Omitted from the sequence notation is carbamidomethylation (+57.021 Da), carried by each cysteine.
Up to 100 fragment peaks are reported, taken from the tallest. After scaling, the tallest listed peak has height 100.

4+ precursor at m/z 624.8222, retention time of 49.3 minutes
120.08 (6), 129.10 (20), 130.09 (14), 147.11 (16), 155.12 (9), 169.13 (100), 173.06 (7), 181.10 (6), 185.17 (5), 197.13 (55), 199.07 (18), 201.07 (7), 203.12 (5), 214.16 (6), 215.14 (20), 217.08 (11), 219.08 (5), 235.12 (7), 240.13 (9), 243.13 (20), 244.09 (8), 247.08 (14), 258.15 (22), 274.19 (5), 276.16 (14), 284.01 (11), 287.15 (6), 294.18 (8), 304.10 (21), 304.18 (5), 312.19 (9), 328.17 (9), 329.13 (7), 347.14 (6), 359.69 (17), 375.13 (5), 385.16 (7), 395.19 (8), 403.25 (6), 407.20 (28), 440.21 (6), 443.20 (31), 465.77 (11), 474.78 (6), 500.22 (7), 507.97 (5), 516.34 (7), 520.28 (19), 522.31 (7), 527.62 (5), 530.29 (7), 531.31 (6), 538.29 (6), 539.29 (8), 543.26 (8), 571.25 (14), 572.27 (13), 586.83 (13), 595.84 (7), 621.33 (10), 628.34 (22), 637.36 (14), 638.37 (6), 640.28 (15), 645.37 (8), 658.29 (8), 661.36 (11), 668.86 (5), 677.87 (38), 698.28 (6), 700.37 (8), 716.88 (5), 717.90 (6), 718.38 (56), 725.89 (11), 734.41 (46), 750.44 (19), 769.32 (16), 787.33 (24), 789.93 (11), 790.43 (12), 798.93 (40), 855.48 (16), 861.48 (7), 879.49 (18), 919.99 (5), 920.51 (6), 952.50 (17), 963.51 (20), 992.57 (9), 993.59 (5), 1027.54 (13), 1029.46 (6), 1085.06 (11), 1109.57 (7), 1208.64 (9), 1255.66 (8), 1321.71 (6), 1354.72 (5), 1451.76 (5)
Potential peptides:
#1 PVMDGASEIELVFRPHPTLMEK, 99%
Mods: none
Precursor mass error: +1.8 ppm
Bond coverage: 18 of 21
Protein match: E3 ubiquitin-protein ligase RING2 (RNF2, Q99496)
Order not shown by the fragments: P1-V2, F13-R14, P15-H16
Fragment annotation: immonium F (120.08) | y1-H2O (129.10) | y1-NH3 (130.09) | y1 (147.11) | a2 (169.13) | internal DG (173.06) | b2 (197.13) | internal SE-H2O (199.07) | internal TL (215.14) | internal SE (217.08) | internal MD-CO (219.08) | internal PH (235.12) | internal EI (243.13) | internal DGA (244.09) | internal MD (247.08) | y2-H2O (258.15) | y2 (276.16) | internal PTL-H2O (294.18) | internal MDG (304.10) | internal FR (304.18) | internal PTL (312.19) | b3 (328.17) | y6++ (359.69) | internal MDGA (375.13) | internal VFR (403.25) | y3 (407.20) | b4 (443.20) | b5 (500.22) | y4 (520.28) | internal FRPH (538.29) | a6 (543.26) | b6 (571.25) | internal PTLME (572.27) | y5 (621.33) | y10++ (628.34) | b7-H2O (640.28) | b7 (658.29) | y11-H2O++ (668.86) | y11++ (677.87) | y6-H2O (700.37) | y6 (718.38) | y12++ (734.41) | b8-H2O (769.32) | b8 (787.33) | y13-H2O++ (789.93) | y13-H2O++ 13C (790.43) | y13++ (798.93) | y14++ (855.48) | y15++ (919.99) | y8 (952.50) | y16++ (963.51) | y18++ (1027.54) | b10 (1029.46) | y19++ (1085.06) | y10 (1255.66) | y11 (1354.72)

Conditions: Taxonomy: Homo sapiens. Acquired with HCD fragmentation.